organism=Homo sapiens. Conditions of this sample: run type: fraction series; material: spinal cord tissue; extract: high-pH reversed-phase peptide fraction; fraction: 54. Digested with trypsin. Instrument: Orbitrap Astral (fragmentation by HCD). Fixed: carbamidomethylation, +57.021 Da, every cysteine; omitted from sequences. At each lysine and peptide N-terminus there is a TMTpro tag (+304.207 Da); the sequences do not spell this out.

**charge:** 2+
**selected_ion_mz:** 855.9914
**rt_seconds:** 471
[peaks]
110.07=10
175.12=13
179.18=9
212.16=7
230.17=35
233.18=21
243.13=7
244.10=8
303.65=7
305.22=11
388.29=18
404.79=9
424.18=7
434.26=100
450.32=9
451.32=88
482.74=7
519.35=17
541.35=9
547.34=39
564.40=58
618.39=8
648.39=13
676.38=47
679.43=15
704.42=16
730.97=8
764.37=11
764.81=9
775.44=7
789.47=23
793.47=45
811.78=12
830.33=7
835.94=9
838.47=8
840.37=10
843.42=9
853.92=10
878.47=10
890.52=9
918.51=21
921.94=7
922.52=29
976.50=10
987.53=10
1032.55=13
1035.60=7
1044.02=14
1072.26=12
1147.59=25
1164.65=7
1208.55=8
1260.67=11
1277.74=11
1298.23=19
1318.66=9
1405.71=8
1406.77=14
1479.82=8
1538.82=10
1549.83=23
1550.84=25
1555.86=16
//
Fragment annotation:
ion	m/z
y1 +K	451.32
y2 +L	564.40
y3 +D	679.43
y4 +N	793.47
y5 +E	922.52
y6 +L	1035.60
y7 +E	1164.65
y8 +I	1277.74
b1 +E	434.26
b2 +I	547.34
b3 +E	676.38
b4 +L	789.47
b5 +E	918.51
b6 +N	1032.55
b7 +D	1147.59
b8 +L	1260.67
a2	519.35
a3	648.39
a5	890.52
internal IE	243.13
tag ion	305.22
Proposed sequence: EIELENDLK (0.99)
PTMs: only the fixed ones
Chemical formula: C63[13C]14H129N13[15N]4O25
Mass error: -0.8 ppm
Cleavages seen: 8 of 8
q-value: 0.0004
From protein: Tubulin-specific chaperone E (TBCE, Q15813)
Location: 502-510
Order not shown by the fragments: none